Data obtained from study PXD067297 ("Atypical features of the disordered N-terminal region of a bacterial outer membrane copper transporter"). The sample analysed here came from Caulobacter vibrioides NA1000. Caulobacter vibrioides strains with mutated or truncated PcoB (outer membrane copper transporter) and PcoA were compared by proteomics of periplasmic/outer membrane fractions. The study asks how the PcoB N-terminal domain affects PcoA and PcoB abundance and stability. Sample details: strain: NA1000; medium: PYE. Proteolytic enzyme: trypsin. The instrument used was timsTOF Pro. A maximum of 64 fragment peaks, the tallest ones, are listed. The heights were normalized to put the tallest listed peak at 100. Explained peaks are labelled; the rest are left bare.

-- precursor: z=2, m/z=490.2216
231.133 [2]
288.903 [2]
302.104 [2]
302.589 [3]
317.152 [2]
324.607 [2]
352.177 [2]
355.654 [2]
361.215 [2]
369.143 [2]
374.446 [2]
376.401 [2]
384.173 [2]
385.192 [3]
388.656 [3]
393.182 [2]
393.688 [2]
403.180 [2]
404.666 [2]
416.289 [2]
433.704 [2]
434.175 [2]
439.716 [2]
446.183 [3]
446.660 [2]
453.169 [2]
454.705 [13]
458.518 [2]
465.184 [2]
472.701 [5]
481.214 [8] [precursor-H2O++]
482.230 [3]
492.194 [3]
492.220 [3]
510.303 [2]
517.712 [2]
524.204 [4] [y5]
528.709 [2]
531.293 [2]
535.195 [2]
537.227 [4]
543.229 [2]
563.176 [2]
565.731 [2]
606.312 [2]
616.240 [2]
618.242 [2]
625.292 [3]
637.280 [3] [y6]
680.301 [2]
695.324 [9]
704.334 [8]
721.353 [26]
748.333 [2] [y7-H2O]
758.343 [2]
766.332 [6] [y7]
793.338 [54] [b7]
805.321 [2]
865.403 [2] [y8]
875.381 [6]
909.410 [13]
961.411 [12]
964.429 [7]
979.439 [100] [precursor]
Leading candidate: NVELLADPA, carrying a calcium ion in place of two protons (+37.947 Da) at an undetermined site, 90%
Protein: Competence/damage-inducible protein CinA (CCNA_02756, A0A0H3CBF9)
Protein positions: 244-252